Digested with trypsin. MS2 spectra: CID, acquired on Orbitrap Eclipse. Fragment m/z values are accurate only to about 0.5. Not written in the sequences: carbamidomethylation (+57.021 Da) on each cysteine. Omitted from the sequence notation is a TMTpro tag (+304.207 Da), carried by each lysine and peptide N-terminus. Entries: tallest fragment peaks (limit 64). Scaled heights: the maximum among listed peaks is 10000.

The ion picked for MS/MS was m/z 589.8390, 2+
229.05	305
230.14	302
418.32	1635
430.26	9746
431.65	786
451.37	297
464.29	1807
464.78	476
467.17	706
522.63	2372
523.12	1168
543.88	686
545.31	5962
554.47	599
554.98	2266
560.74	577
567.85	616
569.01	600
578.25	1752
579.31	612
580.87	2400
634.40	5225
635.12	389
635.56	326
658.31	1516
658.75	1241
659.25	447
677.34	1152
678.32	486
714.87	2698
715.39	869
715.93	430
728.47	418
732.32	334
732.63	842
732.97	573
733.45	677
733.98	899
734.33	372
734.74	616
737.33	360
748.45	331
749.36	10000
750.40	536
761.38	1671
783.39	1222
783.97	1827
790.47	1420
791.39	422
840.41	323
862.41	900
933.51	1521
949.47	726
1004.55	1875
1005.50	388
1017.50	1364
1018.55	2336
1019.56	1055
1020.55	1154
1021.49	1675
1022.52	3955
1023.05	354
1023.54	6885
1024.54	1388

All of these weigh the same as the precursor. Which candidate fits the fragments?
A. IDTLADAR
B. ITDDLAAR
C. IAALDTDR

ITDDLAAR, choice B. b and y ions matched to peaks: 6 for A, 9 for B and 4 for C.

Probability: 99%
Interpreted peaks: 430.26 is y4; 545.31 is y5; 761.38 is y7; 418.32 is b1; 634.40 is b3; 749.36 is b4; 862.41 is b5; 933.51 is b6; 1004.55 is b7; 229.05 is y2-NH3; 580.87 is parent-H2O^2+; 750.40 is b4 13C; 1005.50 is b7 13C